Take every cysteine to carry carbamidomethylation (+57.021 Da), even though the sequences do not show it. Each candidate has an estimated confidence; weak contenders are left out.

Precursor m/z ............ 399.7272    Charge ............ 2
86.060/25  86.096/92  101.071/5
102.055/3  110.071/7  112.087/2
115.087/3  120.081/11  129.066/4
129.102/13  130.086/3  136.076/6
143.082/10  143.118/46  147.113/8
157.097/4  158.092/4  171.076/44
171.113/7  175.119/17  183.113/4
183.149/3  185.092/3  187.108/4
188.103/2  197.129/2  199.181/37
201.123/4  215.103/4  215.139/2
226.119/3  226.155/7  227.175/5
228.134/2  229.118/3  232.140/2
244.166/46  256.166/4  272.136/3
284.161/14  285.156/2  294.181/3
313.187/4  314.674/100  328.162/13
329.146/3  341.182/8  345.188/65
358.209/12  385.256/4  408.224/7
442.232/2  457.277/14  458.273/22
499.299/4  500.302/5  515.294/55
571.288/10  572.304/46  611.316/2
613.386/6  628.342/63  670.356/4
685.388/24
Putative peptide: TLPWGPK, 60%; alternatively none of these, 40%
Neutral mass: 797.440 Da
Peaks accounted for:
- 147.113: y1 +K
- 244.166: y2 +P
- 215.139: b2 +TL
- 129.102: y1-H2O
- 130.086: y1-NH3
- 226.155: y2-H2O
- 284.161: y3-NH3
- 197.129: b2-H2O
- 294.181: b3-H2O
- 86.096: imm(L/I)

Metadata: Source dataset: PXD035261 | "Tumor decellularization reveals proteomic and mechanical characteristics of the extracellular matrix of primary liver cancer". The sample derives from Homo sapiens. The protein sample was treated with trypsin for digestion. Data were collected with HCD fragmentation on Orbitrap Fusion Lumos.